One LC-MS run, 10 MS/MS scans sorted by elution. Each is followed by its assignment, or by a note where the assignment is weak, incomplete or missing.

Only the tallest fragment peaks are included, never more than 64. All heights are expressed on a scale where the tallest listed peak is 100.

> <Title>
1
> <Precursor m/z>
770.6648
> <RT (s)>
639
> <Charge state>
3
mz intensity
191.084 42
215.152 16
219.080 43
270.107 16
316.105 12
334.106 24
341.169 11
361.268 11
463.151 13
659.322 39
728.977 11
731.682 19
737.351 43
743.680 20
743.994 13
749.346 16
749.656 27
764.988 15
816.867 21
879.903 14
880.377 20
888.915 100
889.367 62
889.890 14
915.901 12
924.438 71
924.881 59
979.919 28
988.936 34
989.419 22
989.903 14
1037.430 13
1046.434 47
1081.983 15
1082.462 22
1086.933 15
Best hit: M[+15.9949]ADEAGSEADHEGTHSTKRGHA
ID confidence: 90%
Alternative assignments: none close
Backbone bonds with an ion: 7 of 21
Source protein: Fibrinogen alpha chain (FGA, P02671)
Stretches of unproven order: G6-S7, E8-D10, H11-A22
Ion assignments:
  659.322 y12²⁺
  816.867 y15²⁺
  888.915 y17²⁺
  924.438 y18²⁺
  988.936 y19²⁺
  1081.983 y21²⁺
  219.080 b2
  334.106 b3
  463.151 b4
  879.903 y17-H2O²⁺
  880.377 y17-NH3²⁺
  915.901 y18-NH3²⁺
  270.107 b3-CH4SO
  191.084 a2
  764.988 prec-NH3³⁺

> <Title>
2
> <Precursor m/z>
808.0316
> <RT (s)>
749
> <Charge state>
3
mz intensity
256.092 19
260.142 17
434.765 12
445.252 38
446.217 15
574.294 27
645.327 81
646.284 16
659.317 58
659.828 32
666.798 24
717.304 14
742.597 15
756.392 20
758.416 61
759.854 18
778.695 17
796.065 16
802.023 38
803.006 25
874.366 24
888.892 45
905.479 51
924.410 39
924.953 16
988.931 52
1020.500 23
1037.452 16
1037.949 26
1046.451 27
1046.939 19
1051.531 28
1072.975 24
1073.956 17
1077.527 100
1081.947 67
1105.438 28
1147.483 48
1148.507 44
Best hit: KMADEAGSEADHEGTHSTKRGHA
ID confidence: 90%
Alternative assignments: none close
Backbone bonds with an ion: 9 of 22
Source protein: Fibrinogen alpha chain (FGA, P02671)
Stretches of unproven order: G7-D11, H12-E13, G14-H16, S17-A23
Ion assignments:
  756.392 y7
  1051.531 y10
  659.317 y12²⁺
  888.892 y17²⁺
  924.410 y18²⁺
  988.931 y19²⁺
  1046.451 y20²⁺
  1081.947 y21²⁺
  1147.483 y22²⁺
  260.142 b2
  646.284 b6
  1105.438 b11
  1037.452 y20-H2O²⁺
  1037.949 y20-NH3²⁺
  1072.975 y21-H2O²⁺
  802.023 prec-H2O³⁺

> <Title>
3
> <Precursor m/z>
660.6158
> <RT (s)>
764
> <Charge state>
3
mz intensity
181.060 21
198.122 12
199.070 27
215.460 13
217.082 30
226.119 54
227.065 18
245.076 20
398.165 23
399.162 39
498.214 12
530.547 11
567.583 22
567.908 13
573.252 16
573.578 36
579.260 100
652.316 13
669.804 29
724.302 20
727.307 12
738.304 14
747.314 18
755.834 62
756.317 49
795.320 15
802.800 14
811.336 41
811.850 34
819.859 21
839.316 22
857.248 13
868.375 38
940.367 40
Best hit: EDPQGDAAQKTDTSHHDQ
ID confidence: 99%
Alternative assignments: none close
Backbone bonds with an ion: 9 of 17
Source protein: Alpha-1-antitrypsin (SERPINA1, P01009)
Stretches of unproven order: E1-D2, A7-K10, T13-H15, H16-Q18
Ion assignments:
  399.162 y3
  724.302 y6
  839.316 y7
  940.367 y8
  669.804 y12²⁺
  727.307 y13²⁺
  755.834 y14²⁺
  819.859 y15²⁺
  868.375 y16²⁺
  579.260 y16³⁺
  245.076 b2
  747.314 y14-NH3²⁺
  811.336 y15-NH3²⁺
  227.065 b2-H2O
  217.082 a2
  198.122 int. PQ-CO
  226.119 int. PQ
  398.165 int. DPQG

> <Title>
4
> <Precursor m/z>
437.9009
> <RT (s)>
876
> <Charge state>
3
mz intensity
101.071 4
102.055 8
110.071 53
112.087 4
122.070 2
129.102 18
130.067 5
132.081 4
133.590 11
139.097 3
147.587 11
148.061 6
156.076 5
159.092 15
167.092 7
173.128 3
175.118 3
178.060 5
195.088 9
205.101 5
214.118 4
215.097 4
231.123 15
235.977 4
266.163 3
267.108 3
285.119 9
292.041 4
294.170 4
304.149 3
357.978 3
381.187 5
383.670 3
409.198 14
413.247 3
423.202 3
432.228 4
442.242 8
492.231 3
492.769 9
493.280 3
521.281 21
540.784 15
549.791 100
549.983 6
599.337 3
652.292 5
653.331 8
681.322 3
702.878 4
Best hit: GGVGGTGGVGNRAPR
ID confidence: 90%
Alternative assignments: none close
Backbone bonds with an ion: 5 of 14
Source protein: Multimerin-1 (MMRN1, Q13201)
Stretches of unproven order: G1-V3, G7-P14
Ion assignments:
  175.118 y1
  442.242 y9²⁺
  492.769 y10²⁺
  521.281 y11²⁺
  549.791 y12²⁺
  214.118 b3
  540.784 y12-H2O²⁺
  432.228 prec-NH3³⁺
  112.087 immonium R-NH3

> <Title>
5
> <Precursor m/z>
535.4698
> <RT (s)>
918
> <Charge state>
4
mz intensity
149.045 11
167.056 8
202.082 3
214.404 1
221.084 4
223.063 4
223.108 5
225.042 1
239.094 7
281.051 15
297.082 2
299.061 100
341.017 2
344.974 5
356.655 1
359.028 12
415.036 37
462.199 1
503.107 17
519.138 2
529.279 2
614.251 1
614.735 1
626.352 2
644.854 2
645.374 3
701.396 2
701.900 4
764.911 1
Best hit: SYKM[+15.9949]ADEAGSEADHEGTHST
ID confidence: 60%
Alternative assignments: none close
Ion assignments:
  223.108 y4²⁺
  614.251 y12²⁺
  356.655 b6²⁺

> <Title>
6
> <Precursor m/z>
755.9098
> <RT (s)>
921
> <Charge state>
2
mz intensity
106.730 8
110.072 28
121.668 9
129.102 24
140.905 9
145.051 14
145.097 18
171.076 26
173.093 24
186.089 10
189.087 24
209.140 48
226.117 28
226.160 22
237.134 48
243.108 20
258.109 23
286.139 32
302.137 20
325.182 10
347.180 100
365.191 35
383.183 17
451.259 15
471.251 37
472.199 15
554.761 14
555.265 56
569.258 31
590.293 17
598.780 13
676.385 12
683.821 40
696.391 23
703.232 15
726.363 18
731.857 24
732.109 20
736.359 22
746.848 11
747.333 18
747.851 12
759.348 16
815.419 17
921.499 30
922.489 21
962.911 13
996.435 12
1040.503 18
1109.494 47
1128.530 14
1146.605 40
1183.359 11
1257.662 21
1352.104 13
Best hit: HVQPQPQPKPQVQ
ID confidence: 90%
Alternative assignments: none close
Backbone bonds with an ion: 5 of 12
Source protein: Zyxin (ZYX, Q15942)
Stretches of unproven order: H1-V2, P4-Q5, P6-Q7, P8-K9, P10-Q13
Ion assignments:
  471.251 y4
  696.391 y6
  921.499 y8
  1146.605 y10
  237.134 b2
  365.191 b3
  590.293 b5
  815.419 b7
  1257.662 y11-NH3
  347.180 b3-H2O
  209.140 a2
  325.182 int. VQP
  451.259 int. PQPK
  110.072 immonium H

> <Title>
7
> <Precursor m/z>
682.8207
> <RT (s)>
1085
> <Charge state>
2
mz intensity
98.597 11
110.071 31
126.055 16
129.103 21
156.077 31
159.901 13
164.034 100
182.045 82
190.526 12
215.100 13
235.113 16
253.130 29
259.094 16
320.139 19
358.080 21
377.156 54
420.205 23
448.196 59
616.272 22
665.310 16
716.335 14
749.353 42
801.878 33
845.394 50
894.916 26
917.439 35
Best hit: [-17.0265]-QAHGAPAPPSGSAPH
ID confidence: 90%
Alternative assignments: none close
Backbone bonds with an ion: 6 of 14
Source protein: Pro-adrenomedullin (ADM, P35318)
Stretches of unproven order: Q1-H3, P6-A7, P8-A13
Ion assignments:
  156.077 y1
  253.130 y2
  749.353 y8
  917.439 y10
  320.139 b3
  377.156 b4
  448.196 b5
  616.272 b7
  110.071 immonium H

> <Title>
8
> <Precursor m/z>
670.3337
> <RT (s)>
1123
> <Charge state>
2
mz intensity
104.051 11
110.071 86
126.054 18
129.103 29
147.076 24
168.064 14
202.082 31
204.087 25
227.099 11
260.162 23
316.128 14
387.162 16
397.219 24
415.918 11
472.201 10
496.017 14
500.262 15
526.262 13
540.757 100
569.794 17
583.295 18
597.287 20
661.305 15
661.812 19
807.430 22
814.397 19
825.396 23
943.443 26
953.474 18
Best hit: SNNAKEAVEHLQ
ID confidence: 99%
Alternative assignments: none close
Backbone bonds with an ion: 8 of 11
Source protein: Apolipoprotein A-IV (APOA4, P06727)
Stretches of unproven order: S1-N2, E6-V8
Ion assignments:
  147.076 y1
  260.162 y2
  397.219 y3
  526.262 y4
  825.396 y7
  569.794 y10²⁺
  202.082 b2
  316.128 b3
  387.162 b4
  814.397 b8
  943.443 b9
  540.757 b10²⁺
  597.287 b11²⁺
  661.812 prec-NH3²⁺
  110.071 immonium H

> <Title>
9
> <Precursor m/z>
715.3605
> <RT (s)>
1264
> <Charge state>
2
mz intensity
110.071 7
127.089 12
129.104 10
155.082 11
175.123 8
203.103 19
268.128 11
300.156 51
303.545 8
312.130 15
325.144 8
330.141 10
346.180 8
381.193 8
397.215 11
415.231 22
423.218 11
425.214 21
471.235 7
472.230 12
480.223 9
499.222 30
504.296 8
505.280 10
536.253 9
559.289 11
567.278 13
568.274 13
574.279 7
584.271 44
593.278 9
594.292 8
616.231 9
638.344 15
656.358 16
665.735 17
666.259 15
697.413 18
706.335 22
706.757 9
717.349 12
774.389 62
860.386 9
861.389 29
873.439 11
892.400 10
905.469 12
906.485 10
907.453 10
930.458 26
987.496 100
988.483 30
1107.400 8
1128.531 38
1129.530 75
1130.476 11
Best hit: GGTGGIGGVGGTGGVGNR
ID confidence: 90%
Alternative assignments: none close
Backbone bonds with an ion: 8 of 17
Source protein: Multimerin-1 (MMRN1, Q13201)
Stretches of unproven order: G1-G5, G11-T12, G13-V15, G16-R18
Ion assignments:
  346.180 y3
  559.289 y6
  717.349 y8
  774.389 y9
  873.439 y10
  930.458 y11
  987.496 y12
  330.141 b5
  312.130 b5-H2O
  425.214 b6-H2O
  706.335 prec-H2O²⁺

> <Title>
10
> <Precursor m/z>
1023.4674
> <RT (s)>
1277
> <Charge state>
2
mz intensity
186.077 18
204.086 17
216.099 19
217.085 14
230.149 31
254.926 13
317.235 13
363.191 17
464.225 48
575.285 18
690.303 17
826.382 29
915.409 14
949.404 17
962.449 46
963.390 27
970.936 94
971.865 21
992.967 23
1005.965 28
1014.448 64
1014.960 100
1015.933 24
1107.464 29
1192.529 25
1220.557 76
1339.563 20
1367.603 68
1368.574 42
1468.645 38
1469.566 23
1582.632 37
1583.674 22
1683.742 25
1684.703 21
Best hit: SETESRGSESGIFTNTKES
ID confidence: 99%
Alternative assignments: none close
Backbone bonds with an ion: 9 of 18
Source protein: Fibrinogen alpha chain (FGA, P02671)
Stretches of unproven order: S1-E2, T3-R6, G7-E9, S10-G11, N15-T16, K17-E18
Ion assignments:
  363.191 y3
  826.382 y7
  217.085 b2
  690.303 b6
  963.390 b9
  1107.464 b11
  1220.557 b12
  1367.603 b13
  1468.645 b14
  1683.742 b16
  970.936 b18²⁺
  962.449 b18-NH3²⁺
  1014.448 prec-H2O²⁺
  1014.960 prec-NH3²⁺
  216.099 int. TN
  230.149 int. TK

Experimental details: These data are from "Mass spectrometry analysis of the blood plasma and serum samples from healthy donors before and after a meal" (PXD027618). The sample originates from Homo sapiens. Sample details: material: blood serum; clinical group: healthy; extract: endogenous peptides (below 10 kDa ultrafiltrate, C18 desalted). Keep in mind that nobody digested this sample with a protease before measuring it. Acquisition instrument: Q Exactive HF.